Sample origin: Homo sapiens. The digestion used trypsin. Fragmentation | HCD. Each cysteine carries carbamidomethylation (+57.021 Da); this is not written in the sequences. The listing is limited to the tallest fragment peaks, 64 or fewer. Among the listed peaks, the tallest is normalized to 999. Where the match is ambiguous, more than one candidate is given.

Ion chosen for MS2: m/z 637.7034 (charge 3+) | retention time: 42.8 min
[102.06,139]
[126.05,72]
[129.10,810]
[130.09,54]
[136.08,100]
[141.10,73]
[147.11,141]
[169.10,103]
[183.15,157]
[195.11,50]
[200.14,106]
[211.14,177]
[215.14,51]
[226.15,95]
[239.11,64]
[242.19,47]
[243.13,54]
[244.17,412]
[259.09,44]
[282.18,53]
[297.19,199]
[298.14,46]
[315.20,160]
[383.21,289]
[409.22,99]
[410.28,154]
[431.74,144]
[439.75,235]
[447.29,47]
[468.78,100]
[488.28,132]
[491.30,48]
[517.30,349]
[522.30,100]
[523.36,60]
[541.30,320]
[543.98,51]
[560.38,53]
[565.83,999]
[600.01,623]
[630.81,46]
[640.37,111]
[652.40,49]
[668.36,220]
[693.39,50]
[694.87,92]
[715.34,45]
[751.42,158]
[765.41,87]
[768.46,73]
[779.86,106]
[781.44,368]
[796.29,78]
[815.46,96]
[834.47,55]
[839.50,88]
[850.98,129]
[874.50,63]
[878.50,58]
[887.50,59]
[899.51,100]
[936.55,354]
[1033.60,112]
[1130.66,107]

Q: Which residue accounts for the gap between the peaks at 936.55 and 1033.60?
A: Taking the difference yields 97.05, in agreement with proline (P), residue mass 97.05.

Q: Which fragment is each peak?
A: 147.11 -> y1+ +K, 244.17 -> y2+ +P, 315.20 -> y3+ +A, 541.30 -> y5+ +PE, 640.37 -> y6+ +V, 768.46 -> y7+ +K, 839.50 -> y8+ +A, 936.55 -> y9+ +P, 468.78 -> y9++, 1033.60 -> y10+ +P, 517.30 -> y10++, 1130.66 -> y11+ +P, 565.83 -> y11++, 694.87 -> y13++ +EE, 751.42 -> y14++ +I, 815.46 -> y15++ +K, 543.98 -> y15+++, 850.98 -> y16++ +A, 899.51 -> y17++ +P, 600.01 -> y17+++, 211.14 -> b2+ +IP, 282.18 -> b3+ +A, 410.28 -> b4+ +K, 523.36 -> b5+ +I, 652.40 -> b6+ +E, 781.44 -> b7+ +E, 878.50 -> b8+ +P, 439.75 -> b8++, 488.28 -> b9++ +P, 834.47 -> b16++, 129.10 -> y1-H2O+, 130.09 -> y1-NH3+, 226.15 -> y2-H2O+, 297.19 -> y3-H2O+, 183.15 -> a2+, 141.10 -> internal PA-CO, 169.10 -> internal PA, 195.11 -> internal PP, 200.14 -> internal AK, 215.14 -> internal IE-CO, 242.19 -> internal KI, 243.13 -> internal IE, 259.09 -> internal EE, 298.14 -> internal PEA, 491.30 -> internal PPPAK, 668.36 -> internal PAKIEE, 102.06 -> Imm-E

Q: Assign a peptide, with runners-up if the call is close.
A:
#1 IPAKIEEPPPAKVPEAPK (prob. 99%)